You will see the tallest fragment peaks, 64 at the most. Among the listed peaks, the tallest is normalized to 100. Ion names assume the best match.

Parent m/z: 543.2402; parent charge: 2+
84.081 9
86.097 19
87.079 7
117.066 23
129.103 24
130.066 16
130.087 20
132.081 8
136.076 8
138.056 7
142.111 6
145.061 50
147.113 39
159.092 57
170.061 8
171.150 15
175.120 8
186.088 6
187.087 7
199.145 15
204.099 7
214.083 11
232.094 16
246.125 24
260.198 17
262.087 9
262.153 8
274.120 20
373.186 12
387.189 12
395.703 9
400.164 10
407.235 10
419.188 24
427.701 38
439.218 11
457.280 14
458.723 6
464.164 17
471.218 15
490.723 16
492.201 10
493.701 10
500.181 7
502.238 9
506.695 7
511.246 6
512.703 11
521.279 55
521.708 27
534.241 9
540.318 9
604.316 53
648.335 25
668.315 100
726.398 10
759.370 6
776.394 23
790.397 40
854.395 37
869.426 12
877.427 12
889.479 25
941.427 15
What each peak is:
y1 +K 147.113
y2 +I 260.198
y3 +M[+15.9949] 407.235
y4 +N 521.279
y5 +M[+15.9949] 668.315
y6 +W 854.395
y6^2 427.701
y7 +S 941.427
y7^2 471.218
b2 +SG 145.061
b3 +S 232.094
y1-H2O 129.103
y1-NH3 130.087
y4-CH4SO 457.280
y5-CH4SO 604.316
y6-CH4SO 790.397
y6-CH4SO^2 395.703
y6-NH3^2 419.188
y7-CH4SO 877.427
y7-CH4SO^2 439.218
y8-H2O^2 490.723
b3-H2O 214.083
b4-H2O 400.164
a2 117.066
a3 204.099
precursor-CH4SO^2 511.246
precursor-H2O^2 534.241
int(SW-CO) 246.125
int(M[+15.9949]N) 262.087
int(SW) 274.120
K-NH3 immonium 84.081
L/I immonium 86.097
W immonium 159.092
Best candidate: SGSWM[+15.9949]NM[+15.9949]IK
Probability correct: 99%
PTMs: oxidation on M5 and oxidation on M7
Elemental formula: C45H72N12O15S2
Theoretical neutral mass: 1084.4682 Da
Precursor error: -2.1 ppm
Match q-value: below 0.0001
Measured neutral mass: 1084.466 Da

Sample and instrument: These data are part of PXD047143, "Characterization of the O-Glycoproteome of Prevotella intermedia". Sample: Prevotella intermedia ATCC 25611 = DSM 20706. Proteins were subjected to digestion with trypsin. MS/MS acquired on Orbitrap Fusion Lumos.